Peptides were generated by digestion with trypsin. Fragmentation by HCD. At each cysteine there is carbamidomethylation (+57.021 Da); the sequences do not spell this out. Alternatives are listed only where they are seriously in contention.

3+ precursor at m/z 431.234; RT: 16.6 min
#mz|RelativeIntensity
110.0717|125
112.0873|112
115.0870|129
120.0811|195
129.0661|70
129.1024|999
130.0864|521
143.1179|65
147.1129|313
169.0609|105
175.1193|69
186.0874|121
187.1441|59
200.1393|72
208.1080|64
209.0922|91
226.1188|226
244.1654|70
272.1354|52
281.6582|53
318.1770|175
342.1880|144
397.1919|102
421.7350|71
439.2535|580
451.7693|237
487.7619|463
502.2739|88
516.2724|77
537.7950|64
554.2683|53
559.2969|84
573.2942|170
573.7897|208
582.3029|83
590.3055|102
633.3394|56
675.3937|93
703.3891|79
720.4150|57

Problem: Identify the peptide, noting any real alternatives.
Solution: GQRFTLRDGNK, 0.99

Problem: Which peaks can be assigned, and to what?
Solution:
  112.0873 Imm-R-NH3
  120.0811 Imm-F
  129.1024 y1-H2O
  130.0864 y1-NH3
  147.1129 y1
  169.0609 b2-NH3
  186.0874 b2
  318.1770 y3
  342.1880 b3
  421.7350 b7-NH3^2+
  487.7619 b8^2+
  516.2724 b9^2+
  573.2942 b10^2+
  590.3055 b5
  675.3937 a6
  703.3891 b6

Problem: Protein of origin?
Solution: Elongation factor Tu, mitochondrial (Tufm, Q8BFR5), residues 419 to 429.

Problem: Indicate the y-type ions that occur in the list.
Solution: y1 and y3.

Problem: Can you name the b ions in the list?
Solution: b2, b3, b5, b6, b8, b9 and b10.

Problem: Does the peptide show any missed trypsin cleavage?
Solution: 2, after R3 and R7.